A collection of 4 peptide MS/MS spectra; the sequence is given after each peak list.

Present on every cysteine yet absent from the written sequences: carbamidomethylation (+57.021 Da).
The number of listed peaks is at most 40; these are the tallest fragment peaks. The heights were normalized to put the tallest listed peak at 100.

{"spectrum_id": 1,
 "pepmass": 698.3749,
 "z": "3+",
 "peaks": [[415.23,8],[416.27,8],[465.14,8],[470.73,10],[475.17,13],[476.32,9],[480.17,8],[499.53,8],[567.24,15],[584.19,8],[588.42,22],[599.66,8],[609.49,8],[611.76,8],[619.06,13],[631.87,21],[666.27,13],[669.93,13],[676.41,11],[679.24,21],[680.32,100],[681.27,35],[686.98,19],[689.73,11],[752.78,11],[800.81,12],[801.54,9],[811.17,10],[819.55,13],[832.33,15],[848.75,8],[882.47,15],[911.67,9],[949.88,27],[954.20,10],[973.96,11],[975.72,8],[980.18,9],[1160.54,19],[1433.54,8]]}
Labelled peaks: {"y4": 475.17, "y5 +L": 588.42, "y10^2": 584.19, "y12^2 +LV": 689.73, "y17^2": 954.20, "b10^2": 499.53, "b11 +Y": 1160.54, "b14^2 +TWG": 752.78, "b18^2": 973.96}
Best hit: NATEAINLVAYTWGLTNLK selected as M+1 (85%); or GLIQSVYELSDGSGVIATVGK (10%)
Another sequence also explains some of the peaks.
Explained intensity: 19% | From protein: cysteine desulfurase (KP509_34G038700, A0A8T2QKZ5) | Protein's organism: Ceratopteris richardii

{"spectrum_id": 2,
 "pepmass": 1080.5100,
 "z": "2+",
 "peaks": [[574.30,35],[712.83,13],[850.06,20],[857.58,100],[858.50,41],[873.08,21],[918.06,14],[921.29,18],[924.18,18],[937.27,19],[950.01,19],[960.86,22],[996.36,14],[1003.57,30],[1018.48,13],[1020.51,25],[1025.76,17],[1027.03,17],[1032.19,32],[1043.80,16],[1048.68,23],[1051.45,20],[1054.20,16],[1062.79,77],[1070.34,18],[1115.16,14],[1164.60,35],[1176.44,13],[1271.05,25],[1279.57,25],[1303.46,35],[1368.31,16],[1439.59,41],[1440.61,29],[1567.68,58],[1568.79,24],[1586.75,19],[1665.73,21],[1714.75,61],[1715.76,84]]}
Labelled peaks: {"y6": 574.30, "y9 +PSV": 857.58, "y10 +Y": 1020.51, "y12 +GS": 1164.60, "y13 +D": 1279.57, "y14 +C": 1439.59, "y15 +Q": 1567.68, "y16 +F": 1714.75, "y18^2 +AI": 950.01, "b8": 996.36, "b11 +GSY": 1303.46, "b14 +PSV": 1586.75, "y9 M+1": 858.50, "y14 M+1": 1440.61, "y15 M+1": 1568.79}
Best hit: CTAIFQCDGSYPSVSGAVLK (90%)
Explained intensity: 48%

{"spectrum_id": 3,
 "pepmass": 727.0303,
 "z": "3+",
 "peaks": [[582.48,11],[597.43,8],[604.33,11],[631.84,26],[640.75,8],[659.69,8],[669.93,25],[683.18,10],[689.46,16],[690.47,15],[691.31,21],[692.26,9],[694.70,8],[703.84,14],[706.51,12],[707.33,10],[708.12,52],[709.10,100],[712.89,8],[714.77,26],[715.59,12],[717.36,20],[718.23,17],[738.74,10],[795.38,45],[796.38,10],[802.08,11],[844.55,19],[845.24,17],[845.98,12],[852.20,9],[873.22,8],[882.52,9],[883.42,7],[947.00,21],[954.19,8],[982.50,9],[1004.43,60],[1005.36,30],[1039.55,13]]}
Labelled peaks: {"y11^2": 689.46, "y13^2 +LV": 795.38, "y14^2 +V": 845.24, "y16^2 +GF": 947.00, "y17^2 +D": 1004.43, "b13^2": 717.36, "b17^2": 954.19}
Best hit: VADGFVLVYHGQFDDSRPR selected as M+1 (99%)
Explained intensity: 25% | From protein: Thioredoxin domain-containing protein (KP509_36G009200, A0A8T2QAN1) | Protein's organism: Ceratopteris richardii

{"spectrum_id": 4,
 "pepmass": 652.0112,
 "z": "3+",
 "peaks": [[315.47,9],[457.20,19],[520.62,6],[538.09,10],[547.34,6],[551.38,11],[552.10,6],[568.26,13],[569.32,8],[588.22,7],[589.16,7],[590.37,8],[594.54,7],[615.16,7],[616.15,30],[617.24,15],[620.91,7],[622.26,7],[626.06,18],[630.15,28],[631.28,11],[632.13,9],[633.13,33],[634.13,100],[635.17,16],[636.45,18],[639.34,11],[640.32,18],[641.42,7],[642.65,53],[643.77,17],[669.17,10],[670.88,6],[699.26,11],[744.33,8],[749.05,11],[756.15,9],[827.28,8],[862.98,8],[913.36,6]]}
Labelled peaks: {"y5": 630.15, "y5^2": 315.47, "y8 +PSV": 913.36, "y13^2": 642.65, "y14^2 +I": 699.26, "y15^2 +V": 749.05, "y17^2 +DI": 862.98, "b6": 669.17, "b7 +S": 756.15, "b8 +A": 827.28, "b11^2 +VGG": 520.62, "y12-H2O^2": 590.37, "b5-H2O": 538.09, "b4 or y8^2": 457.20, "y5 M+1": 631.28}
Best hit: EVDIVISAVGGPSVPEQEK selected as M+1 (85%)
Explained intensity: 34% | From protein: NmrA-like domain-containing protein (KP509_04G042100, A0A8T2USD5) | Protein's organism: Ceratopteris richardii

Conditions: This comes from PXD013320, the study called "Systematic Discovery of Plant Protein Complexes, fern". organism=Ceratopteris richardii. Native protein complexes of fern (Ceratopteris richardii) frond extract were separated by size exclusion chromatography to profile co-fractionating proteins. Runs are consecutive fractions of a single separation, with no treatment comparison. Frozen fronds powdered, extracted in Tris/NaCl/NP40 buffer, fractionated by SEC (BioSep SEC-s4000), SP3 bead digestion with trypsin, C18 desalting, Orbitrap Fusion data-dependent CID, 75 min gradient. The digest was prepared with trypsin. The measurements were made on Orbitrap Fusion. Fragments were measured at unit resolution, so match them within 0.5 m/z.